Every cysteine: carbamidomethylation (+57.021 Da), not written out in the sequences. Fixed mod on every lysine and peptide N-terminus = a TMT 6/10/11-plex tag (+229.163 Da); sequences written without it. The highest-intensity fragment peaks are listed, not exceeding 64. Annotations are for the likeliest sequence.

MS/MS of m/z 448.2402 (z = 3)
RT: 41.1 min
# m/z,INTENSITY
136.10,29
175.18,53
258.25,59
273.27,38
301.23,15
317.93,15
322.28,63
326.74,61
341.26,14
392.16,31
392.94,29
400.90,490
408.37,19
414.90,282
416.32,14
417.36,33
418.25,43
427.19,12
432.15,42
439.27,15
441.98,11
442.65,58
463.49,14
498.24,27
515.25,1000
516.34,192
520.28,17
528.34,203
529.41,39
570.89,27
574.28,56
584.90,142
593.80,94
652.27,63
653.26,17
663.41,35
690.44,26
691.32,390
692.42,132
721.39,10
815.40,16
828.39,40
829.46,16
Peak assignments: 175.18 -> y1 +R; 418.25 -> y3 +NE; 515.25 -> y4 +P; 258.25 -> y4^2+; 652.27 -> y5 +H; 326.74 -> y5^2+; 815.40 -> y6 +Y; 528.34 -> b3 +GLQ; 691.32 -> b4 +Y; 828.39 -> b5 +H; 414.90 -> b5^2+; 584.90 -> b8^2+ +PNE; 498.24 -> y4-NH3; 136.10 -> imm. Y; 516.34 -> y4 M+1; 529.41 -> b3 M+1; 653.26 -> y5 M+1; 692.42 -> b4 M+1; 829.46 -> b5 M+1
Putative peptide: GLQYHPNER - 99%
Intensity explained: 70%
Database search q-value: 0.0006

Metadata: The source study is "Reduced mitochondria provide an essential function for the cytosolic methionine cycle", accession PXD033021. The biological material was derived from Paratrimastix pyriformis. The sample: material: cells; tmt channels: differential centrifugation subcellular fractions (LOPIT). Digestion enzyme: trypsin. Note that the data were acquired on Orbitrap Fusion with CID fragmentation. The fragment scans are low resolution (about ±0.5 m/z).